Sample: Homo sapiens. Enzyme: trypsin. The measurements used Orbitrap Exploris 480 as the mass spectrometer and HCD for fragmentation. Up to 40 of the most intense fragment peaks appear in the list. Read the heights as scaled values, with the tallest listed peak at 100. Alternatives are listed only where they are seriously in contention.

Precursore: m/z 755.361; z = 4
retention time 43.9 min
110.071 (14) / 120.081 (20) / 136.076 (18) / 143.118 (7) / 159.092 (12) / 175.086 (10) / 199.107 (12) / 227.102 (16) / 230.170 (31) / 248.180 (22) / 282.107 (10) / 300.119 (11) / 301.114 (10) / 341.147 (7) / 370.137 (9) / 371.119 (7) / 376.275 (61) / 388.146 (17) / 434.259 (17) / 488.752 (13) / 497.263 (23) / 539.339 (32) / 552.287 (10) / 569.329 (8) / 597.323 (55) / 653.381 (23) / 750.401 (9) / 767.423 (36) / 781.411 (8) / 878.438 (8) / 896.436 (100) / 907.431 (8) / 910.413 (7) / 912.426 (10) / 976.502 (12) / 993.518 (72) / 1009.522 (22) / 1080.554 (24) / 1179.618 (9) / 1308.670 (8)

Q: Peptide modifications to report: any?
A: Yes, the peptide has a TMT 6/10/11-plex tag on the N-terminus and a TMT 6/10/11-plex tag on K22.

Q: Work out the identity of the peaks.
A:
y1+ +K[TMT6plex]	376.275
y2+ +Y	539.339
y3+ +N	653.381
y4+ +N	767.423
y6+ +PE	993.518
y6++	497.263
y13++	912.426
b2+ +[TMT6plex]-GF	434.259
b3+ +Y	597.323
b5+ +PS	781.411
b6+ +D	896.436
b7+ +I	1009.522
y4-NH3+	750.401
y6-NH3++	488.752
y7-H2O++	552.287
a3+	569.329
internal-PE-CO	199.107
internal-PE	227.102
internal-PSD-H2O	282.107
internal-PSD	300.119
internal-PEN	341.147
internal-ESNG	388.146
Imm-F	120.081
Imm-Y	136.076
Imm-W	159.092
tag ion	230.170

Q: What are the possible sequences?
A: [TMT6plex]-GFYPSDISVEWESNGQPENNYK[TMT6plex], 0.90

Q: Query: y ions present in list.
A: y1, y2, y3, y4, y6 and y13.

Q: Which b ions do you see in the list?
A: b2, b3, b5, b6 and b7.

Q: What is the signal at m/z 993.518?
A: That peak, m/z 993.518, is y6+: the last 6 residues (PENNYK), charge 1+.

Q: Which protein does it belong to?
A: Immunoglobulin heavy constant gamma 2 (IGHG2, P01859), residues 250 to 271.